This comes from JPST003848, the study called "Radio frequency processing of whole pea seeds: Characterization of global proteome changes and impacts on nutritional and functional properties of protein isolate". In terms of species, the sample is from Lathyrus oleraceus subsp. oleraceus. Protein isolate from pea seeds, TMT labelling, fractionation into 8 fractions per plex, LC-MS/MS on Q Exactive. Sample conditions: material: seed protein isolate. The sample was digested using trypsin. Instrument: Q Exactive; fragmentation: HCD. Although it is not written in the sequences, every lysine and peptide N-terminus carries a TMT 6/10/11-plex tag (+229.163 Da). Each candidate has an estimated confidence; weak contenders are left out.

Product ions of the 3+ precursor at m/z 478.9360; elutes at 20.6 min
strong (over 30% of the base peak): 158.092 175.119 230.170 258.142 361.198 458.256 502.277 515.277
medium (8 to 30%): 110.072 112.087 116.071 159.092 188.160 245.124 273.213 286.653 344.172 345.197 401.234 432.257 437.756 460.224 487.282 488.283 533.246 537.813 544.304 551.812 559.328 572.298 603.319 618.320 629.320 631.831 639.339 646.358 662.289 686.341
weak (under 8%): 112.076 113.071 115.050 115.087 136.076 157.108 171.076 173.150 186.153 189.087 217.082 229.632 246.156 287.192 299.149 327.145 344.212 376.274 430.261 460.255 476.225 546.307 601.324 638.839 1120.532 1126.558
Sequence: DDKGEVASR (0.99)
Modified residues: only the fixed ones
Monoisotopic mass: 1433.7880 Da
Precursor error: -1.3 ppm
Matched intensity: 38%
Protein match: Uncharacterized protein (KIW84_012355, A0A9D5GW67)
Location: 303-311
Species: Pisum sativum
Stretches of unproven order: A7-S8
Assignments:
| m/z | ion |
|---|---|
| 175.119 | y1+ |
| 432.257 | y4+ |
| 618.320 | y6+ |
| 345.197 | b1+ |
| 460.224 | b2+ |
| 437.756 | b4++ |
| 502.277 | b5++ |
| 551.812 | b6++ |
| 157.108 | y1-H2O+ |
| 158.092 | y1-NH3+ |
| 245.124 | y2-NH3+ |
| 258.142 | internal VAS |
| 112.087 | R-NH3 immonium |
| 230.170 | tag ion |